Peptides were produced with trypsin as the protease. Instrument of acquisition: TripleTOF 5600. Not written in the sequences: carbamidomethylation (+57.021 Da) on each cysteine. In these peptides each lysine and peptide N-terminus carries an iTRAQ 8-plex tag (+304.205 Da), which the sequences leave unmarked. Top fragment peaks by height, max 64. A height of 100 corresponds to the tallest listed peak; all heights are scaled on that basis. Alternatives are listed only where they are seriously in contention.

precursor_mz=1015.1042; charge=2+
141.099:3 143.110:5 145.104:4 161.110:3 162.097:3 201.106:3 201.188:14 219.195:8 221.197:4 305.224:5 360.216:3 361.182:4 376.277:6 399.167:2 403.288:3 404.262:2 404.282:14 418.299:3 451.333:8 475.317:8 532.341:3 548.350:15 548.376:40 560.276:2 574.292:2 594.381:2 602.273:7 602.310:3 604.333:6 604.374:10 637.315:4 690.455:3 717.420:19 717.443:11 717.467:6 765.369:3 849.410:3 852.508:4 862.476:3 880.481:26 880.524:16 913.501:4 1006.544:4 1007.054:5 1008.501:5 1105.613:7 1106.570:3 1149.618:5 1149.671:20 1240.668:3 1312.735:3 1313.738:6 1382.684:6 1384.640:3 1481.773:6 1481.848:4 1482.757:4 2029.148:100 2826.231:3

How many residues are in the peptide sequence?
12 residues long.

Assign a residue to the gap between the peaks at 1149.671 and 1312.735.
Peak-to-peak difference 163.064; matches tyrosine (Y), residue mass 163.063.

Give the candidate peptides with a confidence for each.
VAELYPQYNVPK
Estimated confidence: 99%

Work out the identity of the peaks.
548.376  y2+ +PK
1149.671  y7+
1312.735  y8+ +Y
404.282  b1+ +V
475.317  b2+ +A
717.443  b4+ +EL
880.524  b5+ +Y
1105.613  b7+ +PQ
1481.773  b10+ +YNV
2029.148  parent+